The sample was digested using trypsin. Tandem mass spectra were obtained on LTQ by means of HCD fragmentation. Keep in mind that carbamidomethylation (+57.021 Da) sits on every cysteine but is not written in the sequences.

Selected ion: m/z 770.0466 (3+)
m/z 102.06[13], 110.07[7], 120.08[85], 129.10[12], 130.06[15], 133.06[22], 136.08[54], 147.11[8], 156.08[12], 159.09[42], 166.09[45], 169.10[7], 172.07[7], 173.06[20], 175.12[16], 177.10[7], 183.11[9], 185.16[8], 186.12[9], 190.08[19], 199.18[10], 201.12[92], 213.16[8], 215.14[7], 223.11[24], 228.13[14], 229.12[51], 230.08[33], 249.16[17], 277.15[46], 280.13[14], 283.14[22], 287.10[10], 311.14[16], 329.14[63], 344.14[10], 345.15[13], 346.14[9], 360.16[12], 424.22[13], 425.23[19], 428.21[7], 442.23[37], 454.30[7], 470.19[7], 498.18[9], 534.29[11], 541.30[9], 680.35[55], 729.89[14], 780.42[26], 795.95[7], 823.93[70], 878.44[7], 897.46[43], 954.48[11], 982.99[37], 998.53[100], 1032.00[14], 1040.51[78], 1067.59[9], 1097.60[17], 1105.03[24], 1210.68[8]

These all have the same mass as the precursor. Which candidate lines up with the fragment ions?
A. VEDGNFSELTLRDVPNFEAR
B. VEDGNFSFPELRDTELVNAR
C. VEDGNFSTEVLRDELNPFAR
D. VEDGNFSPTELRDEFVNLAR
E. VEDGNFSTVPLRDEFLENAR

Answer: E

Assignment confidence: 0.99
Peaks accounted for:
175.12,y1
878.44,y7
680.35,y11²⁺
729.89,y12²⁺
780.42,y13²⁺
823.93,y14²⁺
897.46,y15²⁺
954.48,y16²⁺
982.99,y17²⁺
1040.51,y18²⁺
1105.03,y19²⁺
229.12,b2
344.14,b3
1032.00,b18²⁺
498.18,b5-NH3
201.12,a2
172.07,GN internal
173.06,DG internal
287.10,DGN internal
428.21,LENA internal
102.06,imm(E)
120.08,imm(F)